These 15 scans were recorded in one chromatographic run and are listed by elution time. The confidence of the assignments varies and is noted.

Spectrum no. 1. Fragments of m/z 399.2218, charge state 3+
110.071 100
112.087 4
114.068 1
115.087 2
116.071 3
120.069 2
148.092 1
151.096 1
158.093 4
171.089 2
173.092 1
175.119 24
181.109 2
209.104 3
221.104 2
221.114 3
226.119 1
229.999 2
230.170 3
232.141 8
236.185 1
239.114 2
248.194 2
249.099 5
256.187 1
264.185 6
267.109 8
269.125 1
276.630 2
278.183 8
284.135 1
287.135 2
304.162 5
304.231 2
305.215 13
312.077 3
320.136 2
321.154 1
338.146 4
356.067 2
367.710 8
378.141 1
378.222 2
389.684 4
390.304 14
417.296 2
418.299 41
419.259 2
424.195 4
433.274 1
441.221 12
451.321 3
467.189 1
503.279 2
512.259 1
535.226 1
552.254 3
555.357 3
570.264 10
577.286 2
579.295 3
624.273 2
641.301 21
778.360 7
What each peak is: y1 +R 175.12 | y2 +E 304.16 | y3 +H 441.22 | y3²⁺ 221.11 | y4 +E 570.26 | y5 +A 641.30 | y5²⁺ 321.15 | y6 +H 778.36 | y6²⁺ 389.68 | b1 +[TMTpro]-L 418.30 | b2 +H 555.36 | b2²⁺ 278.18 | b4²⁺ +AE 378.22 | y1-NH3 158.09 | y2-NH3 287.14 | y3-NH3 424.20 | y4-H2O 552.25 | y4-H2O²⁺ 276.63 | y5-NH3 624.27 | a1 390.30 | int. HA-CO 181.11 | int. HA 209.10 | int. EH-CO 239.11 | int. EH-H2O 249.10 | int. EH 267.11 | int. HAE-H2O 320.14 | int. HAE 338.15 | int. AEHE 467.19 | imm(H) 110.07 | imm(R-NH3) 112.09 | intact tag 305.22
Possible sequences:
#1 [TMTpro]-LHAEHER: firm
Mods: a TMTpro tag on the N-terminus
Formula: C45[13C]7H83N15[15N]2O15
Calculated monoisotopic mass: 1194.6430 Da
Share of listed intensity explained: 81%
Backbone bonds with an ion: 6 of 6
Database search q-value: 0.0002
Protein match: ELKS/Rab6-interacting/CAST family member 1 (ERC1, Q8IUD2)

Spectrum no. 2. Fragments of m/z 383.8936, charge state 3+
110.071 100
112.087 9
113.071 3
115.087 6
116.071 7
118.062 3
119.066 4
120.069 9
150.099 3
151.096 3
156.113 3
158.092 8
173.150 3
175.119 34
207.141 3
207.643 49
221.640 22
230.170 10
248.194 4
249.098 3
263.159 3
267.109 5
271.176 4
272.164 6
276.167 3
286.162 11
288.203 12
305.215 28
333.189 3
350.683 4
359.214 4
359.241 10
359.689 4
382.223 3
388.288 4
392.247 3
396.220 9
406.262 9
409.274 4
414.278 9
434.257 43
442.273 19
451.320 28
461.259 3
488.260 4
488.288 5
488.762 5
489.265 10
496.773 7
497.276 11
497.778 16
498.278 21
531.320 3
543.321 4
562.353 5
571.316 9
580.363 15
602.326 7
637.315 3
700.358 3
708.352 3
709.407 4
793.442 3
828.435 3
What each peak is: y1 +R 175.12 | y2 +I 288.20 | y3 +A 359.24 | y4 +E 488.29 | y5 +N 602.33 | b1 +[TMTpro]-S 392.25 | b4²⁺ +RNE 396.22 | y1-NH3 158.09 | y2-NH3 271.18 | b2-NH3 531.32 | imm(R-NH3) 112.09 | intact tag 305.22
Possible sequences:
#1 [TMTpro]-SRNEAIR: tentative
#2 [TMTpro]-SRNEALR: tentative
Mass alone cannot separate the I and L versions.

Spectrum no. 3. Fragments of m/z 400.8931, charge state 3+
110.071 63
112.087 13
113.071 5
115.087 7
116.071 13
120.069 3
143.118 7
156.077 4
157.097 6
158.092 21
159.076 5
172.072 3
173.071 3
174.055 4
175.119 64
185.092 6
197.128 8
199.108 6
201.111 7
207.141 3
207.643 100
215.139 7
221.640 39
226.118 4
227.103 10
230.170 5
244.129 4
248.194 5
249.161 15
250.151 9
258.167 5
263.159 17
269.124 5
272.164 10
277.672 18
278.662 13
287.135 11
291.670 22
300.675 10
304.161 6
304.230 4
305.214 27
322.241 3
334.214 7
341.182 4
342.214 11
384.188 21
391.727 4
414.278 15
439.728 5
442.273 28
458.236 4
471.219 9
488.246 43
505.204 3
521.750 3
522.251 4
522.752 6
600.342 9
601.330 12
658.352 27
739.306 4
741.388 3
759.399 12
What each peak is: y1 +R 175.12 | y2 +E 304.16 | y3²⁺ +P 201.11 | y4 +S 488.25 | y5 +I 601.33 | y6 +G 658.35 | y7 +T 759.40 | b1 +[TMTpro]-H 442.27 | b1²⁺ 221.64 | b2²⁺ +T 272.16 | b3 +G 600.34 | b3²⁺ 300.68 | y1-NH3 158.09 | y2-NH3 287.14 | y3-NH3 384.19 | y4-NH3 471.22 | y7-H2O 741.39 | b2-H2O²⁺ 263.16 | b3-H2O²⁺ 291.67 | b5-H2O²⁺ 391.73 | a1 414.28 | int. SP-CO 157.10 | int. TG 159.08 | int. SP 185.09 | int. PE-CO 199.11 | int. PE 227.10 | imm(H) 110.07 | imm(R-NH3) 112.09 | intact tag 305.21
Possible sequences:
#1 [TMTpro]-HTGISPER: firm
Mods: a TMTpro tag on the N-terminus
Formula: C45[13C]7H86N14[15N]2O16
Calculated monoisotopic mass: 1199.6583 Da
Share of listed intensity explained: 63%
Backbone bonds with an ion: 7 of 7
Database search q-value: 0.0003
Protein match: Ubiquitin carboxyl-terminal hydrolase 11 (USP11, P51784)

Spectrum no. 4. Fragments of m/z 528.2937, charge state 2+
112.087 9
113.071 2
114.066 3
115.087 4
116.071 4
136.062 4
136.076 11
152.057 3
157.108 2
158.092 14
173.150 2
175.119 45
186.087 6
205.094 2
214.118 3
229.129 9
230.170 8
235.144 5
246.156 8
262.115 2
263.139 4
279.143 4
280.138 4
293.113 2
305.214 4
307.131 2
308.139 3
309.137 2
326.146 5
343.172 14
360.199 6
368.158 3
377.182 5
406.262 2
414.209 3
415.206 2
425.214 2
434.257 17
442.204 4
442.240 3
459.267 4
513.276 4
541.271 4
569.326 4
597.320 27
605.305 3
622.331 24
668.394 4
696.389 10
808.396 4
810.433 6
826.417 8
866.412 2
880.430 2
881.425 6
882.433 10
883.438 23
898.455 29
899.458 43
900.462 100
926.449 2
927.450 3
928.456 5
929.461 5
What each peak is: y1 +R 175.12 | y2 +A 246.16 | y4 +GG 360.20 | b3 +[TMTpro]-IYD 696.39 | b5 +GG 810.43 | y1-H2O 157.11 | y1-NH3 158.09 | y2-NH3 229.13 | y4-NH3 343.17 | a3 668.39 | int. GGA 186.09 | imm(R-NH3) 112.09 | imm(Y) 136.08 | intact tag 305.21
Possible sequences:
#1 [TMTpro]-IYDGGAR: fair

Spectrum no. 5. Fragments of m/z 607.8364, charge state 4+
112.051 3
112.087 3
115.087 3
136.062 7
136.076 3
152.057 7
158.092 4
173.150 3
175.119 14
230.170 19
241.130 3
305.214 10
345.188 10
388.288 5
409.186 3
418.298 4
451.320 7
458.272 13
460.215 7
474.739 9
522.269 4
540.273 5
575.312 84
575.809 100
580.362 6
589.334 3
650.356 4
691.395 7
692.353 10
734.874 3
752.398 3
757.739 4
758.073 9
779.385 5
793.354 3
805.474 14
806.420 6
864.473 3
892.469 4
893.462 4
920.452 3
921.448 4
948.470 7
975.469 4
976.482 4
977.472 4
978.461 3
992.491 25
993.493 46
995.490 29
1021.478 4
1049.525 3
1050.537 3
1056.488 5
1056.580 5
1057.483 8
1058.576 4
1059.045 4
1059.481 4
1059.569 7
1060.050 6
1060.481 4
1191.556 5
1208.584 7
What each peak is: y1 +K[TMTpro] 451.32 | y2 +E 580.36 | y4 +PQ 805.47 | b5 948.47 | b5²⁺ 474.74 | b7 +EN 1191.56 | y3-NH3 691.40 | b6-NH3 1060.48 | imm(R-NH3) 112.09 | intact tag 305.21
Possible sequences:
#1 [TMTpro]-RNEEDENK[TMTpro]PQEK[TMTpro]: good
Mods: a TMTpro tag on the N-terminus, a TMTpro tag on K8 and a TMTpro tag on K12
Formula: C84[13C]21H173N23[15N]6O35
Calculated monoisotopic mass: 2427.3176 Da
Share of listed intensity explained: 12%
Backbone bonds with an ion: 5 of 11
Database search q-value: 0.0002
Protein match: Uncharacterized protein KIAA0513 (KIAA0513, O60268)

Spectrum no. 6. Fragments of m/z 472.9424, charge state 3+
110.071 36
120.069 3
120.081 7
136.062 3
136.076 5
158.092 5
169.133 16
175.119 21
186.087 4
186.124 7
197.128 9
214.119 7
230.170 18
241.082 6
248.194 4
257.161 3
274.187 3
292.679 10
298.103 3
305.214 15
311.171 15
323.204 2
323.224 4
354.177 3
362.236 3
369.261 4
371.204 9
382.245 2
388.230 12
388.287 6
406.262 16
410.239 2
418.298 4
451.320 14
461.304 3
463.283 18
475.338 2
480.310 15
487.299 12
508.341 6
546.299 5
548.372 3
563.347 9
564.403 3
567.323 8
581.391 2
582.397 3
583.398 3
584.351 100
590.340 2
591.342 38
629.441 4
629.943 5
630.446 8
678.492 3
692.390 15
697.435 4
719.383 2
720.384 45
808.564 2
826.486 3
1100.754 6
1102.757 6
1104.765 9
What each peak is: y1 +R 175.12 | y2 +V 274.19 | y3 +N 388.23 | y4 +V 487.30 | y5 +P 584.35 | y5²⁺ 292.68 | y6 +I 697.44 | b1 +[TMTpro]-T 406.26 | b2 +G 463.28 | b3 +Q 591.34 | b4 +E 720.38 | y1-NH3 158.09 | y2-NH3 257.16 | y3-NH3 371.20 | y5-NH3 567.32 | a3 563.35 | a4 692.39 | int. PV-CO 169.13 | int. GQ 186.09 | int. VN-CO 186.12 | int. PV 197.13 | int. VN 214.12 | int. PVN 311.17 | int. PVNV 410.24 | intact tag 305.21
Possible sequences:
#1 [TMTpro]-TGQEIPVNVR: firm
Mods: a TMTpro tag on the N-terminus
Formula: C55[13C]7H106N16[15N]2O19
Calculated monoisotopic mass: 1415.8057 Da
Share of listed intensity explained: 64%
Backbone bonds with an ion: 9 of 9
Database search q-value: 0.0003
Protein match: Cytosolic non-specific dipeptidase (CNDP2, Q96KP4)

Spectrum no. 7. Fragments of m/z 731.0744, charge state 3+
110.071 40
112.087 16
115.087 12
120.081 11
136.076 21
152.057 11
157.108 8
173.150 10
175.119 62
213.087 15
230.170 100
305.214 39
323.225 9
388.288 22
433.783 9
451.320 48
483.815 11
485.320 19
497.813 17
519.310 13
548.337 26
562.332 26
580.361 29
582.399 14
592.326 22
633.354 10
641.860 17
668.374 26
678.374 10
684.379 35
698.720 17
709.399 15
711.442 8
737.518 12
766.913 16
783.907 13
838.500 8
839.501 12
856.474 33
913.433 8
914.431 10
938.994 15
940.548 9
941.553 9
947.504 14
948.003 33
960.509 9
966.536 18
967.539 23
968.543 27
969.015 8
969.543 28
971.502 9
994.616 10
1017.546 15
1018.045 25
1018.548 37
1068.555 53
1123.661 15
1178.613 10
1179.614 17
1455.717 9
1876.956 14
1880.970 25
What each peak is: y1 +K[TMTpro] 451.32 | y2 +E 580.36 | y3 +E 709.40 | y4 +F 856.47 | y5 +D 971.50 | y6 +P 1068.56 | b1 +[TMTpro]-K[TMTpro] 737.52 | b2²⁺ +E 433.78 | b3 +Q 994.62 | b3²⁺ 497.81 | b4 +E 1123.66 | b4²⁺ 562.33 | b6²⁺ +PD 668.37 | imm(F) 120.08 | intact tag 305.21
Possible sequences:
#1 [TMTpro]-K[TMTpro]EQEPDFEEK[TMTpro]: firm
Mods: a TMTpro tag on the N-terminus, a TMTpro tag on K1 and a TMTpro tag on K10
Formula: C79[13C]21H158N16[15N]6O31
Calculated monoisotopic mass: 2190.1990 Da
Share of listed intensity explained: 27%
Backbone bonds with an ion: 9 of 9
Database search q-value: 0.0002
Protein match: Zinc finger CCCH domain-containing protein 18 (ZC3H18, Q86VM9)

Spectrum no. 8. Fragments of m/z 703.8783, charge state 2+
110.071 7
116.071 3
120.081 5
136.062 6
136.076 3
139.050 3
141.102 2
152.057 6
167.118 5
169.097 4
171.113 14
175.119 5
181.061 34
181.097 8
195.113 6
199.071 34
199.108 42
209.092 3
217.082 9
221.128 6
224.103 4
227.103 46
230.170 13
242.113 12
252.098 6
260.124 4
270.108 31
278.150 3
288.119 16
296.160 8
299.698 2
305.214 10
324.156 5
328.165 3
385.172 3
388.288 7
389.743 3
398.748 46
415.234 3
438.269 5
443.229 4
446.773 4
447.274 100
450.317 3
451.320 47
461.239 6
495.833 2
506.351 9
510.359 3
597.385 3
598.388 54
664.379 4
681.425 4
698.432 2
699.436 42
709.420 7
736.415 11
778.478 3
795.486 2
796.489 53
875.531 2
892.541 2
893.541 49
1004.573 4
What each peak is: y1 +K[TMTpro] 451.32 | y2 +F 598.39 | y3 +T 699.44 | y4 +P 796.49 | y5 +P 893.54 | y5²⁺ 447.27 | b2 +[Acetyl]-SS 217.08 | b3 +A 288.12 | b4 +P 385.17 | y3-H2O 681.43 | y4-H2O 778.48 | y5-H2O 875.53 | y5-H2O²⁺ 438.27 | y6-H2O 1004.57 | b2-H2O 199.07 | b3-H2O 270.11 | a3 260.12 | int. AP-CO 141.10 | int. PP-CO 167.12 | int. AP 169.10 | int. PT-CO 171.11 | int. PT-H2O 181.10 | int. PP 195.11 | int. PT 199.11 | int. PE-H2O 209.09 | int. PE 227.10 | int. PPT-H2O 278.15 | int. PPT 296.16 | int. PEP 324.16 | int. PPTF 443.23 | imm(F) 120.08 | intact tag 305.21
Possible sequences:
#1 [Acetyl]-SSAPEPPTFK[TMTpro]: firm
Mods: acetylation on the N-terminus and a TMTpro tag on K10
Formula: C58[13C]7H100N12[15N]2O20
Calculated monoisotopic mass: 1405.7414 Da
Share of listed intensity explained: 73%
Backbone bonds with an ion: 8 of 9
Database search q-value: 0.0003
Protein match: Small integral membrane protein 8 (SMIM8, Q96KF7)

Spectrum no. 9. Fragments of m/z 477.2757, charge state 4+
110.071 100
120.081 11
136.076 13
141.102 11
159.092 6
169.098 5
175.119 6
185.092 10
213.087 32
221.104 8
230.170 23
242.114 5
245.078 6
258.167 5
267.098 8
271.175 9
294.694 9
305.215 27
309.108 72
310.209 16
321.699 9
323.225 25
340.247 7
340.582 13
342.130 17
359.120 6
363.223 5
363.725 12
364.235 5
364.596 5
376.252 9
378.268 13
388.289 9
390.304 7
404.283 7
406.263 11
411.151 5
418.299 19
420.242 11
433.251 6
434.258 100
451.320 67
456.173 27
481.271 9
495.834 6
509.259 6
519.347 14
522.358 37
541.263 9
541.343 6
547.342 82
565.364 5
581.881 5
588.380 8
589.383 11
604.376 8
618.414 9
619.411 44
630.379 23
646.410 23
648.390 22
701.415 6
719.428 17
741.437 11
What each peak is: y1 +K[TMTpro] 451.32 | y2 +A 522.36 | y3 +P 619.41 | y3²⁺ 310.21 | b1 +[TMTpro]-E 434.26 | b2 +L 547.34 | b3 +T 648.39 | b4 +A 719.43 | b3-H2O 630.38 | b4-H2O 701.42 | a1 406.26 | a2 519.35 | int. PDE 342.13 | int. DEN 359.12 | int. PDEN 456.17 | intact tag 305.22
Possible sequences:
#1 [TMTpro]-ELTAPDENIPAK[TMTpro]: firm
Mods: a TMTpro tag on the N-terminus and a TMTpro tag on K12
Formula: C72[13C]14H142N16[15N]4O27
Calculated monoisotopic mass: 1905.0704 Da
Share of listed intensity explained: 45%
Backbone bonds with an ion: 7 of 11
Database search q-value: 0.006
Protein match: DNA topoisomerase 1 (TOP1, P11387)

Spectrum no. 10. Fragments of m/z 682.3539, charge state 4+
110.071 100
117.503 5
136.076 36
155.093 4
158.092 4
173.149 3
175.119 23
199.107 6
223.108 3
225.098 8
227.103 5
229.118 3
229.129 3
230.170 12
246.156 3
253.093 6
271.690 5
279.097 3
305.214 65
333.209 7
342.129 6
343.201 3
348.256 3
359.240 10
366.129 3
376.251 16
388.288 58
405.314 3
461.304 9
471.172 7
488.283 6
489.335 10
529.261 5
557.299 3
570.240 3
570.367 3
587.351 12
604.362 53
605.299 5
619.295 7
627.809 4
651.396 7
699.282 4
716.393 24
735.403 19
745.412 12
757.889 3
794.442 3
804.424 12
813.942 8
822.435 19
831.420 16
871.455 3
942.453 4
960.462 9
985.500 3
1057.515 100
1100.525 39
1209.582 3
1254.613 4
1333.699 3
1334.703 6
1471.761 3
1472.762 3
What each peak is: y1 +R 175.12 | y2 +A 246.16 | y3 +L 359.24 | y4 +E 488.28 | y5 +V 587.35 | y6 +E 716.39 | y7 +D 831.42 | y8 +E 960.46 | y9 +P 1057.52 | y9²⁺ 529.26 | y10²⁺ +K[TMTpro] 745.41 | y11²⁺ +H 813.94 | y12²⁺ +D 871.46 | b1 +[TMTpro]-A 376.25 | b2 +L 489.34 | b3 +D 604.36 | b4 +M 735.40 | b5 +S 822.44 | b6 +Y 985.50 | b7 +D 1100.53 | b8²⁺ +H 619.30 | b9³⁺ +K[TMTpro] 557.30 | y1-NH3 158.09 | y2-NH3 229.13 | y8-H2O 942.45 | b5-H2O 804.42 | a1 348.26 | a5 794.44 | int. PE-CO 199.11 | int. DH-CO 225.10 | int. PE 227.10 | int. LD 229.12 | int. DH 253.09 | int. YD 279.10 | int. PED 342.13 | int. SYD 366.13 | int. PEDE 471.17 | int. PEDEV 570.24 | int. HK[TMTpro] 570.37 | int. PEDEVE 699.28 | imm(H) 110.07 | imm(Y) 136.08 | intact tag 305.21
Possible sequences:
#1 [TMTpro]-ALDMSYDHK[TMTpro]PEDEVELAR: firm
Mods: a TMTpro tag on the N-terminus and a TMTpro tag on K9
Formula: C106[13C]14H190N26[15N]4O39S
Calculated monoisotopic mass: 2725.3878 Da
Share of listed intensity explained: 82%
Backbone bonds with an ion: 17 of 17
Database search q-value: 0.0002
Protein match: Protein phosphatase 1G (PPM1G, O15355)

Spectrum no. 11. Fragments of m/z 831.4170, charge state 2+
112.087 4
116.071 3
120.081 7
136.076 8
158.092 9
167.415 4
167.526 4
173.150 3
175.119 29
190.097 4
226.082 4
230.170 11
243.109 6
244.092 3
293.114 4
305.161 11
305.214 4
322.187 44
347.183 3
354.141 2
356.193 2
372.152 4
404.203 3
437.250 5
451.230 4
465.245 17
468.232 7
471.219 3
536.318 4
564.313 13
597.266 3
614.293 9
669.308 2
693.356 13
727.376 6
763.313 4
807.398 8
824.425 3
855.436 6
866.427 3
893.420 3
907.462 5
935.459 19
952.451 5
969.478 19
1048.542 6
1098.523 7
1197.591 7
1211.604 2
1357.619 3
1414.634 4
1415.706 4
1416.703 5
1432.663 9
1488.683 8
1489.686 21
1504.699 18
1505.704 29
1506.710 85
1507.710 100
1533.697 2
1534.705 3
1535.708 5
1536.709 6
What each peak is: y1 +R 175.12 | y2 +F 322.19 | y3 +E 451.23 | y4 +Y 614.29 | y5 +I 727.38 | y6 +Q 855.44 | y7 +N 969.48 | y8 +E 1098.52 | y9 +V 1197.59 | b1 +[TMTpro]-C[Carbamidomethyl] 465.25 | b2 +V 564.31 | b3 +E 693.36 | b4 +N 807.40 | b5 +Q 935.46 | b6 +I 1048.54 | b7 +Y 1211.60 | y1-NH3 158.09 | y2-NH3 305.16 | y4-NH3 597.27 | y7-NH3 952.45 | a1 437.25 | a2 536.32 | a5 907.46 | int. ENQ-H2O 354.14 | int. NQI 356.19 | int. ENQ 372.15 | int. VENQ 471.22 | imm(R-NH3) 112.09 | imm(F) 120.08 | imm(Y) 136.08 | intact tag 305.21
Possible sequences:
#1 [TMTpro]-C[Carbamidomethyl]VENQIYEFR: firm
Mods: a TMTpro tag on the N-terminus and carbamidomethylation on C1
Formula: C67[13C]7H113N17[15N]2O22S
Calculated monoisotopic mass: 1660.8204 Da
Share of listed intensity explained: 43%
Backbone bonds with an ion: 9 of 9
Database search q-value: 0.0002
Protein match: Titin (TTN, Q8WZ42)

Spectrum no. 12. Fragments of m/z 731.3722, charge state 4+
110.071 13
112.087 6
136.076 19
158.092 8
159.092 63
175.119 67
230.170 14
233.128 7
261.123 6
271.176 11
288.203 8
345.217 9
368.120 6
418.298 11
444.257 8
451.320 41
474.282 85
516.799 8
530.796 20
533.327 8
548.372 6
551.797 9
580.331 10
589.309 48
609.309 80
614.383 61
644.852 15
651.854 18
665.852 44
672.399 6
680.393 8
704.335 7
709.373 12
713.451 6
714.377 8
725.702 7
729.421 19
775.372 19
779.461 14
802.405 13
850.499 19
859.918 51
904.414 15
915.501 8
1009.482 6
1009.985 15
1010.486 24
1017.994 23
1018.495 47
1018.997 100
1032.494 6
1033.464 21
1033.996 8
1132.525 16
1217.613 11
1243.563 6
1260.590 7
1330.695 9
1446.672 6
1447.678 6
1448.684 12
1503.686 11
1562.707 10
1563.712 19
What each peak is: y1 +K[TMTpro] 451.32 | y2 +Y 614.38 | y3 +V 713.45 | b1 +[TMTpro]-I 418.30 | b2 +D 533.33 | b3 +F 680.39 | b4 +V 779.46 | b5 +A 850.50 | b7²⁺ +HD 551.80 | b8 +D 1217.61 | b8²⁺ 609.31 | b9 +I 1330.70 | b9²⁺ 665.85 | b10²⁺ +P 714.38 | int. HDD 368.12 | imm(H) 110.07 | imm(Y) 136.08
Possible sequences:
#1 [TMTpro]-IDFVAHDDIPYSSAGSDDVYK[TMTpro]: firm
Mods: a TMTpro tag on the N-terminus and a TMTpro tag on K21
Formula: C119[13C]14H198N26[15N]4O43
Calculated monoisotopic mass: 2921.4580 Da
Share of listed intensity explained: 29%
Backbone bonds with an ion: 12 of 20
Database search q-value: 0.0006

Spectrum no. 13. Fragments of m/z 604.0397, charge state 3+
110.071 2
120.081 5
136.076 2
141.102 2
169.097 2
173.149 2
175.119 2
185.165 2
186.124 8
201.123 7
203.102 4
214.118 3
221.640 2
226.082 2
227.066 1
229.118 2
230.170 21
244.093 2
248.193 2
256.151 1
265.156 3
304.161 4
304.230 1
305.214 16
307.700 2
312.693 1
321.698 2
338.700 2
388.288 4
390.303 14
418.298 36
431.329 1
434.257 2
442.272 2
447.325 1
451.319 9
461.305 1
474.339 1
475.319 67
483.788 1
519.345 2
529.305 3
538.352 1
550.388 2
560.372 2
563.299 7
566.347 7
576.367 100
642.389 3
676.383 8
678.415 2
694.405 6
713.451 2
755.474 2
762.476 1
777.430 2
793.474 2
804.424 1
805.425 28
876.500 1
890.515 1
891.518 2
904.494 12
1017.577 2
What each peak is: y2 +K[TMTpro]V 550.39 | y3 +Y 713.45 | b1 +[TMTpro]-H 442.27 | b1²⁺ 221.64 | b2 +S 529.31 | b2²⁺ 265.16 | b3 +L 642.39 | b3²⁺ 321.70 | b4 +L 755.47 | b2-H2O²⁺ 256.15 | b3-H2O²⁺ 312.69 | b6-H2O²⁺ 483.79 | imm(H) 110.07 | imm(Y) 136.08 | intact tag 305.21
Possible sequences:
#1 [TMTpro]-HSLLQTLYK[TMTpro]V: good
Mods: a TMTpro tag on the N-terminus and a TMTpro tag on K9
Formula: C72[13C]14H142N16[15N]4O21
Calculated monoisotopic mass: 1809.1010 Da
Share of listed intensity explained: 10%
Backbone bonds with an ion: 6 of 9
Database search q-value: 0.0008
Protein match: Ran GTPase-activating protein 1 (RANGAP1, P46060)

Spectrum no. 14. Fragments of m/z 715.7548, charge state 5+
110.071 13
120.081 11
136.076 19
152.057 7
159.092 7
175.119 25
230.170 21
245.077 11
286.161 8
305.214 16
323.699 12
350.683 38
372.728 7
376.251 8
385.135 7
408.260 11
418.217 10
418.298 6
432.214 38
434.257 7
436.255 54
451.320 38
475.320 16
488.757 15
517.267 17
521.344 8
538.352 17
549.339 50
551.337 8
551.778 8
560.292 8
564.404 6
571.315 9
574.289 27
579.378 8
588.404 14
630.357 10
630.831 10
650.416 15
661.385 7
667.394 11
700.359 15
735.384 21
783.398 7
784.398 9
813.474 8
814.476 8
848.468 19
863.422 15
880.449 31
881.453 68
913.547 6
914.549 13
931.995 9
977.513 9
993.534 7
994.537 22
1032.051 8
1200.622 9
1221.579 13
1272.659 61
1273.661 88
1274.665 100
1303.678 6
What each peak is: y1 +R 175.12 | y5 630.36 | y7 +AI 814.48 | y17²⁺ 880.45 | b1 +[TMTpro]-A 376.25 | b2 +V 475.32 | b3 +L 588.40 | y13-H2O²⁺ 700.36 | imm(H) 110.07 | intact tag 305.21
Possible sequences:
#1 [TMTpro]-AVLASMDNENMHTPDIGGQGTTSEAIQDVIR: tentative
Apparently also in the isolation window: [TMTpro]-SIDDLEDELYAQK[TMTpro] (3+, m/z 716.38): y1 451.32 | y2 579.38 | y3 650.42 | b4 735.38 | y4 813.47 | b5 848.47 | b6 977.51 | b8 1221.58

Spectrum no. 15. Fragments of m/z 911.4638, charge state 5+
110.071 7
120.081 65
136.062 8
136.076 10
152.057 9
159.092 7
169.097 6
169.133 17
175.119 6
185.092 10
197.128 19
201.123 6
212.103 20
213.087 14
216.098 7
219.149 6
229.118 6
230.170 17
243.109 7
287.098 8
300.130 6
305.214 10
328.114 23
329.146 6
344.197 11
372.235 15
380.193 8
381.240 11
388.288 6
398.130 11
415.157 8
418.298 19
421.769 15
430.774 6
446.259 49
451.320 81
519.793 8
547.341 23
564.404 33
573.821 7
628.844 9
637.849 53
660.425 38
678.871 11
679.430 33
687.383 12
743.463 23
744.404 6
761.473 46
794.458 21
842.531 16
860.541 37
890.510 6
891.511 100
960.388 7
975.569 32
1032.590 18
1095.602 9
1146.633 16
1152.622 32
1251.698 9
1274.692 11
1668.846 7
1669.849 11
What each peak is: y1 +K[TMTpro] 451.32 | y2 +L 564.40 | y3 +D 679.43 | y4 +D 794.46 | y5 +P 891.51 | y5²⁺ 446.26 | y6²⁺ +F 519.79 | y7 +G 1095.60 | y8 +G 1152.62 | y9 +V 1251.70 | b1 +[TMTpro]-I 418.30 | b2 +E 547.34 | b3 +L 660.43 | b4 +T 761.47 | b5 +V 860.54 | b6 +D 975.57 | b7 +G 1032.59 | b8 +N 1146.63 | b9 +Q 1274.69 | b4-H2O 743.46 | b5-H2O 842.53 | int. PA 169.10 | int. PV-CO 169.13 | int. SP 185.09 | int. PV 197.13 | int. TV 201.12 | int. PN 212.10 | int. DP 213.09 | int. QS 216.10 | int. VE 229.12 | int. NQ 243.11 | int. DGN 287.10 | int. GNQ 300.13 | int. PDD 328.11 | int. EAQ 329.15 | int. PVF 344.20 | int. PNPA 380.19 | int. DGNQ 415.16 | imm(F) 120.08 | intact tag 305.21
Possible sequences:
#1 [TMTpro]-IELTVDGNQVEAQSPNPASTSADTNDPVFVGGFPDDLK[TMTpro]: good
Mods: a TMTpro tag on the N-terminus and a TMTpro tag on K38
Formula: C186[13C]14H312N46[15N]4O70
Calculated monoisotopic mass: 4552.2742 Da
Share of listed intensity explained: 78%
Backbone bonds with an ion: 18 of 37
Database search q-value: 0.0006
Protein match: Laminin subunit alpha-2 (LAMA2, P24043)

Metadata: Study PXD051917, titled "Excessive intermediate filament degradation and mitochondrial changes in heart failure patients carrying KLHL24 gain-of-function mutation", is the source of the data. The sample comes from Homo sapiens. The proteins had been digested by trypsin. Spectra were acquired by HCD fragmentation; the instrument was Orbitrap Exploris 480.